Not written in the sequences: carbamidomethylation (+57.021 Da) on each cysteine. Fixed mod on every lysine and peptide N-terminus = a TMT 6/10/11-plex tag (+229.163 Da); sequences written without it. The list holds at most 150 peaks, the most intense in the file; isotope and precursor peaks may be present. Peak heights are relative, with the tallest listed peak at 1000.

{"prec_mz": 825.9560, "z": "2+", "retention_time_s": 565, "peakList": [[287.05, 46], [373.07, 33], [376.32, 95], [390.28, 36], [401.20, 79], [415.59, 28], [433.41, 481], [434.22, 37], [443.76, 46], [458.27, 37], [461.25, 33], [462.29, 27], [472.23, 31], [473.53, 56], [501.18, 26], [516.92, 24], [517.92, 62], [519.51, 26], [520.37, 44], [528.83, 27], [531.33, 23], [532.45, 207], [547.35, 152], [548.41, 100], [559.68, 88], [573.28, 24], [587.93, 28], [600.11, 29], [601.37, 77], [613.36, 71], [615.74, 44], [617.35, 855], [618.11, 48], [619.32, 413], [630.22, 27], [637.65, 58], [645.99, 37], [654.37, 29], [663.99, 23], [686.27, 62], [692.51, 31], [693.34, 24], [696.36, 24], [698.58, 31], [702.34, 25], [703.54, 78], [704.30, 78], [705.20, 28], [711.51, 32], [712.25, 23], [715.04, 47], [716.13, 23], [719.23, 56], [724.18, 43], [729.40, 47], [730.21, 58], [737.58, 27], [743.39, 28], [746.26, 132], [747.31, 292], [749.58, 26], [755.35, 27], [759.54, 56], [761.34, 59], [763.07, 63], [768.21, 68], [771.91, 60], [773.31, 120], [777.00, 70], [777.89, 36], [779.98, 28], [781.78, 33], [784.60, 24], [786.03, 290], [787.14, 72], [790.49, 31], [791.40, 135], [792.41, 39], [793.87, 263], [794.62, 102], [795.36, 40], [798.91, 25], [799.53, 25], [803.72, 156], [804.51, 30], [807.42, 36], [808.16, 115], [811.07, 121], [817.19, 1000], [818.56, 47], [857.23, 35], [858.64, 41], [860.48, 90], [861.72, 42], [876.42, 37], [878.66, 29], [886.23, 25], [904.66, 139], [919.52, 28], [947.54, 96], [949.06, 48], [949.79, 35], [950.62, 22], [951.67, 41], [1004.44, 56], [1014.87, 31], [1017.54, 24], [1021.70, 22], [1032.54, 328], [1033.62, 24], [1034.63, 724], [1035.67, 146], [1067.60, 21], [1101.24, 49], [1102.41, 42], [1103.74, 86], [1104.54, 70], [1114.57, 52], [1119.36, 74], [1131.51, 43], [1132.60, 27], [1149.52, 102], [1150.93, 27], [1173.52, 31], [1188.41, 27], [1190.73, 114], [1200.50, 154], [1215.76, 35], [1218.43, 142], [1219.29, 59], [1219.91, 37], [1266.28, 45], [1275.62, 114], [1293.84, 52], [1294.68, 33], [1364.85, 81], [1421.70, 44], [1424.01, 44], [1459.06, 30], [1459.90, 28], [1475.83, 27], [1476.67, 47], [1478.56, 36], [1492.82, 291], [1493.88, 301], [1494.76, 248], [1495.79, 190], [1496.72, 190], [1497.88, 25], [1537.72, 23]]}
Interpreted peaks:
* 376.32 = y1
* 401.20 = b2
* 433.41 = y2
* 434.22 = y2 iso1
* 532.45 = y3
* 617.35 = b4
* 619.32 = y4
* 686.27 = b5-H2O
* 704.30 = b5
* 705.20 = b5 iso1
* 747.31 = y5
* 773.31 = b6-H2O
* 791.40 = b6
* 792.41 = b6 iso1
* 817.19 = p-H2O²⁺
* 860.48 = y6
* 904.66 = b7
* 947.54 = y7
* 1032.54 = b8
* 1033.62 = b8 iso1
* 1034.63 = y8
* 1035.67 = y8 iso1
* 1149.52 = y9
* 1190.73 = a10
* 1200.50 = b10-H2O
* 1218.43 = b10
* 1219.29 = b10 iso1
* 1275.62 = b11
* 1364.85 = y11
Top hit: GNTDSSLQSVGK
Match probability: 99%
Mods: only the fixed ones
Formula: C63[13C]8H121N17[15N]2O25
Precursor error: -0.9 ppm
Share of listed intensity explained: 48%
Bond coverage: 11 of 11
Organism: Homo sapiens
Precursor neutral mass: 1649.897 Da
Order not fixed by the main ion series: none

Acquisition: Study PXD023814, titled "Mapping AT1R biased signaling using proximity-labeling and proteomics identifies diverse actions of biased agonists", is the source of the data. Species of origin: Homo sapiens. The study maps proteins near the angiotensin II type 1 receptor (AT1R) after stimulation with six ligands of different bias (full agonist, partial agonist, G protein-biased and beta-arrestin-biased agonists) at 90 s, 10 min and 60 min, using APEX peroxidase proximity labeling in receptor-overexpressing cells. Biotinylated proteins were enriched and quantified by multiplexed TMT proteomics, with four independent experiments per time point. Sample conditions: material: cells (streptavidin-enriched proximity-labeled proteins); genotype: doxycycline-inducible AT1R-APEX overexpression; extract: biotin-streptavidin enrichment; method: TMT multiplexed labeling, Orbitrap. Enzyme used for proteolysis: trypsin. The method of fragmentation was CID. Fragment m/z values are accurate only to about 0.5.